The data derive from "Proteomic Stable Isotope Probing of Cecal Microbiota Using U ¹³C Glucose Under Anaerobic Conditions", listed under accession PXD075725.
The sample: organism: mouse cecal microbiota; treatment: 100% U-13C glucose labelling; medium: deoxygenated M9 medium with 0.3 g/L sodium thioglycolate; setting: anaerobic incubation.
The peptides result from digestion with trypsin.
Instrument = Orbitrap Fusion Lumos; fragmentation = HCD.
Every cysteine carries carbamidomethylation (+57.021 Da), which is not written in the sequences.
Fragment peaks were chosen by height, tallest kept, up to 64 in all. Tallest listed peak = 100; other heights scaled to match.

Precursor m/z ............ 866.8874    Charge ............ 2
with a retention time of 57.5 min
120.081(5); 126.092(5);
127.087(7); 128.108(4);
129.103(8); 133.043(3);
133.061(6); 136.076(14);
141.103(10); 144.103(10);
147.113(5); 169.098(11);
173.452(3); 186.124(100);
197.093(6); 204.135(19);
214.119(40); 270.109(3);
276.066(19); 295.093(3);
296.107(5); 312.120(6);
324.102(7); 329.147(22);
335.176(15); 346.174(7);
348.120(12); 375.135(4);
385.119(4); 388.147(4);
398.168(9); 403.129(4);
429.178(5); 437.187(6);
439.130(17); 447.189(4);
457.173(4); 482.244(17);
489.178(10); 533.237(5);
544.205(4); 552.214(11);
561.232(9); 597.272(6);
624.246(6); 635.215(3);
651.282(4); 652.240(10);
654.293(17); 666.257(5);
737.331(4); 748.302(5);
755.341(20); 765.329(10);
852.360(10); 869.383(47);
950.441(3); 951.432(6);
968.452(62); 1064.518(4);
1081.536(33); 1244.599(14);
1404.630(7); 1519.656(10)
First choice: NVDCYIVNTGDFMGK, probability 0.99
Mass error: +0.3 ppm; Explained intensity: 82%; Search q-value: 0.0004; Precursor neutral mass: 1731.760 Da
Peak labels: Imm-F 120.081 | y1-H2O 129.103 | Imm-C(cam) 133.043 | Imm-Y 136.076 | y1 147.113 | a2 186.124 | b2-NH3 197.093 | y2 204.135 | b2 214.119 | int(DC) 276.066 | int(CY-CO) 296.107 | b3-NH3 312.120 | int(CY) 324.102 | b3 329.147 | y3 335.176 | int(VDC) 375.135 | int(NTGD) 388.147 | int(CYI) 437.187 | int(DCY) 439.130 | y4 482.244 | b4 489.178 | int(DCYI) 552.214 | y5 597.272 | a5 624.246 | b5-NH3 635.215 | b5 652.240 | y6 654.293 | y7-H2O 737.331 | b6-NH3 748.302 | y7 755.341 | b6 765.329 | y8-NH3 852.360 | y8 869.383 | y9-H2O 950.441 | y9-NH3 951.432 | y9 968.452 | y10-NH3 1064.518 | y10 1081.536 | y11 1244.599 | y12 1404.630 | y13 1519.656